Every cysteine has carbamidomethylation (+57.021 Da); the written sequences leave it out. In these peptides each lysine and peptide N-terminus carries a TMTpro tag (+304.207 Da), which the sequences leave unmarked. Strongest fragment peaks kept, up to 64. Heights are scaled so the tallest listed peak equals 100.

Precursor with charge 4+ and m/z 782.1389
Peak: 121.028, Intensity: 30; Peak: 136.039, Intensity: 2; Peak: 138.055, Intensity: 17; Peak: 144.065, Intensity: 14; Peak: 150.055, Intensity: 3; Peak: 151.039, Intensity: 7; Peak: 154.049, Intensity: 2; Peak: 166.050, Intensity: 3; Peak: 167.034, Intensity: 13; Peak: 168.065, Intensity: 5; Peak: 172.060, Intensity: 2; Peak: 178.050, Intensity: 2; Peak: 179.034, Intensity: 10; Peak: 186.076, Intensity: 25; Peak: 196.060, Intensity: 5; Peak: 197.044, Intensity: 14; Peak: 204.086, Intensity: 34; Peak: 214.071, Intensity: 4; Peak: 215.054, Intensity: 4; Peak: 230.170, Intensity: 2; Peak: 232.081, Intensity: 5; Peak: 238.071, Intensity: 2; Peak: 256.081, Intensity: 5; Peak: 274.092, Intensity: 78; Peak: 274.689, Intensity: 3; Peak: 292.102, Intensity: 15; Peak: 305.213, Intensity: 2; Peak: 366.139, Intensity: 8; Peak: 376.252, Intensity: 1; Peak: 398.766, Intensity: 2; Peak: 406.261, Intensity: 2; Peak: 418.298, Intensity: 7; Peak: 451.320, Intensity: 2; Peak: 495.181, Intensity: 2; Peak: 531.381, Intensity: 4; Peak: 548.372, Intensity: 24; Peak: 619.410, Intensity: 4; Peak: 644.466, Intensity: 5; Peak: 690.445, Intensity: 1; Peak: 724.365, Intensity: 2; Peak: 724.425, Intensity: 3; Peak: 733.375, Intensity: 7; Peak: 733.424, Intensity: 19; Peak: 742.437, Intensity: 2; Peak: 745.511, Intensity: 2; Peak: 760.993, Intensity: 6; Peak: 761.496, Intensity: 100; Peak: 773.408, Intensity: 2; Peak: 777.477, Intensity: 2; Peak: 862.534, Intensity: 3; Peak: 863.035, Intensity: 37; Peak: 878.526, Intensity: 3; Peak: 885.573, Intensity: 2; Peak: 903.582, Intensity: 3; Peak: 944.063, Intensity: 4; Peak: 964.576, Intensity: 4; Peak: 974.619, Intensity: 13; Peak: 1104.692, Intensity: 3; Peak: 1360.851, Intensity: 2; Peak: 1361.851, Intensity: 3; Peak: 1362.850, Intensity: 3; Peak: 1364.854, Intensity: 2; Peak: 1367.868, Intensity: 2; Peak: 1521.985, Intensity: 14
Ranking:
1. ILLTSAAPK with O-linked sugar of composition HexNAc2Hex2NeuAc3 (+1603.551 Da); the site is not settled - fairly high, 90%
Explained peaks: 451.320 [y1], 548.372 [y2], 274.689 [y2 2+], 619.410 [y3], 690.445 [y4], 777.477 [y5], 878.526 [y6], 1104.692 [y8], 418.298 [b1], 531.381 [b2], 644.466 [b3], 745.511 [b4], 903.582 [b6], 974.619 [b7], 885.573 [b6-H2O], 138.055 [oxonium HexNAc fragment], 144.065 [oxonium HexNAc fragment], 168.065 [oxonium HexNAc-2H2O], 186.076 [oxonium HexNAc-H2O], 204.086 [oxonium HexNAc], 274.092 [oxonium NeuAc-H2O], 292.102 [oxonium NeuAc], 366.139 [oxonium HexHexNAc], 761.496 [Y0 2+], 863.035 [Y1 2+], 1521.985 [Y0], 305.213 [whole tag]

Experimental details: In terms of species, the sample is from Homo sapiens. Sample details: run type: fraction series; extract: Fe-NTA phosphopeptide enrichment; fraction: 4. Digestion protease: trypsin. Spectra were acquired by HCD fragmentation; the instrument was Orbitrap Ascend.